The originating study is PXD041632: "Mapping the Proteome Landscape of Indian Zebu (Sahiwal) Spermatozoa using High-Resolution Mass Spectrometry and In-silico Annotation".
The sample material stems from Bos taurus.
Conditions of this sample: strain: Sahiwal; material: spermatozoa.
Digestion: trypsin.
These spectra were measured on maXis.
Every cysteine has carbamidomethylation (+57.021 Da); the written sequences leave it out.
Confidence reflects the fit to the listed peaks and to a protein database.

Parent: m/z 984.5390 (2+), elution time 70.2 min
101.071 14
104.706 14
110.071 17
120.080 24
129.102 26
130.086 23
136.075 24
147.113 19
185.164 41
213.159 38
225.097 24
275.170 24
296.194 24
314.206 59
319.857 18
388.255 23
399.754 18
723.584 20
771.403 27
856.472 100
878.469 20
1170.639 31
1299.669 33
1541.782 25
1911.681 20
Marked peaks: 147.11 (y1+ +K) | 275.17 (y2+ +Q) | 388.26 (y3+ +L) | 856.47 (y7+) | 1170.64 (y9+ +WK) | 1299.67 (y10+ +E) | 1541.78 (y12+ +NQ) | 771.40 (y12++) | 878.47 (y14++ +TI) | 213.16 (b2+ +LV) | 314.21 (b3+ +T) | 129.10 (y1-H2O+) | 130.09 (y1-NH3+) | 296.19 (b3-H2O+) | 185.16 (a2+) | 101.07 (imm. Q)
Match: LVTINQEWKPIEELQK
Estimated confidence: very high, 99%
Modified residues: none
Molecular formula: C90H146N22O27
Calculated monoisotopic mass: 1967.0728 Da
Share of listed intensity explained: 75%
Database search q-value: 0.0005
Protein: Chromosome 10 C15orf48 homolog (C10H15orf48, A5PK67)
Location: 62-77
Observed mass: 1967.063 Da